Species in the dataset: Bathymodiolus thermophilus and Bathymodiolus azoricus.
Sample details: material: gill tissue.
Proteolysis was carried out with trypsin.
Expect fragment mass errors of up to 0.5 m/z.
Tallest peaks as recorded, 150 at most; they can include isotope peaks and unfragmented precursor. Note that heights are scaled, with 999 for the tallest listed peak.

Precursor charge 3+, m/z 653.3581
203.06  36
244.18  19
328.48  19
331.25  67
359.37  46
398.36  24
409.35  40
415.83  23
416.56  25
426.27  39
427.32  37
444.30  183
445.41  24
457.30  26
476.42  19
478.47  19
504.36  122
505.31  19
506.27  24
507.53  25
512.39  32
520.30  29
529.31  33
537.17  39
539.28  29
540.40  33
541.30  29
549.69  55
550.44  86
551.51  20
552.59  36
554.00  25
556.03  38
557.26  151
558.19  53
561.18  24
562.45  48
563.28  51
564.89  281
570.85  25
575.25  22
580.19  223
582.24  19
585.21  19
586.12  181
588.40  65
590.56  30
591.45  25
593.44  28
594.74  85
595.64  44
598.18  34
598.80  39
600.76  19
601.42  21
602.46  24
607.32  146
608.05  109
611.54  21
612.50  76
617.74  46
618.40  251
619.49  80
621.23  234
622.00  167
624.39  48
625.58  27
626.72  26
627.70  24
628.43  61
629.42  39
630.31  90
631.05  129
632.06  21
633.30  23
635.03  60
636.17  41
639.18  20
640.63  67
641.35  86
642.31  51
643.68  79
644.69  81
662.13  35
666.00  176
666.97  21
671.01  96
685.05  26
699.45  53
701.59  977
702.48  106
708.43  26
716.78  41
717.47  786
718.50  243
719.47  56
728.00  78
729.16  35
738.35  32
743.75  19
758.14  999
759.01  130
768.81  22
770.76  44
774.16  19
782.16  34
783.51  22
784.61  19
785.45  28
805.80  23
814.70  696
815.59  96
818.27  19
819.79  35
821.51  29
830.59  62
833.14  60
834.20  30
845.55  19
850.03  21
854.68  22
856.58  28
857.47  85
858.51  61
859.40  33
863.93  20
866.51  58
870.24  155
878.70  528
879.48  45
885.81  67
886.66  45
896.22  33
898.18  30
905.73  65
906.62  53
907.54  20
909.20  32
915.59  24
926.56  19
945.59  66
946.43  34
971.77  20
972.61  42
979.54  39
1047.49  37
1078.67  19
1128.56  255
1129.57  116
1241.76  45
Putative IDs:
* SDQLIAAADKDIVNPLFK | 99%
Modified residues: none; Elemental formula: C88H144N22O28; Precursor mass error: +0.2 ppm; Intensity explained: 57%; Cleavages seen: 12 of 17; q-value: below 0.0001; Neutral mass: 1957.052 Da; Order taken from the database: S1-D2, D9-K10, P15-K18
Fragment ions: 203.06 b2, 331.25 b3, 426.27 b4-H2O, 444.30 b4, 445.41 b4 M+1, 504.36 y4, 505.31 y4 M+1, 539.28 b5-H2O, 557.26 b5, 558.19 b5 M+1, 564.89 b11 2+, 586.12 y16 3+ or y10-H2O 2+, 594.74 y10 2+, 618.40 y5, 619.49 y5 M+1, 621.23 b12 2+ or y11-H2O 2+, 628.43 b6, 630.31 y11 2+, 666.00 y12 2+, 671.01 b13 2+, 701.59 y13 2+, 717.47 y6, 718.50 y6 M+1, 758.14 y14 2+, 814.70 y15 2+, 830.59 y7, 878.70 y16 2+, 945.59 y8, 946.43 y8 M+1, 1128.56 b11, 1129.57 b11 M+1